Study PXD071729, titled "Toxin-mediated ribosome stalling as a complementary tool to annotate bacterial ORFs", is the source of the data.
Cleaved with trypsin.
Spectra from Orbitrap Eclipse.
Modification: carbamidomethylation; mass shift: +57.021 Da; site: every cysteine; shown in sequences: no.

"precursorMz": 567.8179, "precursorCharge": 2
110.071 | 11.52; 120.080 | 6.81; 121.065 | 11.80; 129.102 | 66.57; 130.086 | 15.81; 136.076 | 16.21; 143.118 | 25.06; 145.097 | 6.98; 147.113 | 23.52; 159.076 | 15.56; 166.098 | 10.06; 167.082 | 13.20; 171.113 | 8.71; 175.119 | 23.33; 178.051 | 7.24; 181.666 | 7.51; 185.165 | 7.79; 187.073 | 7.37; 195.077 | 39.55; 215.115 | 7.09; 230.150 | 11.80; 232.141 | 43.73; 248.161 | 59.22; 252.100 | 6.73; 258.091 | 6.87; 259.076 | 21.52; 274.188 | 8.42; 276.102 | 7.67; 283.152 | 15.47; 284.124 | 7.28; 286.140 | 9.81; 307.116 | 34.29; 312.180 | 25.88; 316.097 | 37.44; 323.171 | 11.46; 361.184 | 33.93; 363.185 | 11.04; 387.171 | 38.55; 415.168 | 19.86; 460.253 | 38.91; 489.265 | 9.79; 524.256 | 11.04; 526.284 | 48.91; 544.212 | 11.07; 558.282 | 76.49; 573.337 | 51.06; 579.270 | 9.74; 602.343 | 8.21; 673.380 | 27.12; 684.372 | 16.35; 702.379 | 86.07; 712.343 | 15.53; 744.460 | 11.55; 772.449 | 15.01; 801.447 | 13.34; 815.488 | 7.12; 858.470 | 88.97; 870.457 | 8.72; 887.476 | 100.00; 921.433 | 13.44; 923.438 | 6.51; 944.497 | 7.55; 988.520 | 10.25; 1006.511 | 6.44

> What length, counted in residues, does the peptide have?
Peptide length = 10 residues.

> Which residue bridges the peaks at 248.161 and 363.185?
Gap of 115.024 observed, consistent with residue mass 115.027 for aspartate (D).

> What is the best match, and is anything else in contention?
RFQGLAVDTK
Reliability: almost certain
Other contenders: nothing close

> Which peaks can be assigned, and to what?
Imm-F = 120.080 | y(1)-H2O = 129.102 | y(1)-NH3 = 130.086 | y(1) = 147.113 | y(2)-H2O = 230.150 | y(2) = 248.161 | internal AVD = 286.140 | y(3) = 363.185 | b(5) = 602.343 | b(6) = 673.380 | b(7) = 772.449 | b(8)-NH3 = 870.457 | b(8) = 887.476 | b(9) = 988.520
Looks chimeric with: QM(ox)GVELVEGR/2 at m/z 567.28, with y(1) = 175.119 | y(2) = 232.141 | b(2) = 276.102 | y(3) = 361.184 | y(4) = 460.253 | y(5) = 573.337 | y(6) = 702.379 | y(7) = 801.447 | y(8) = 858.470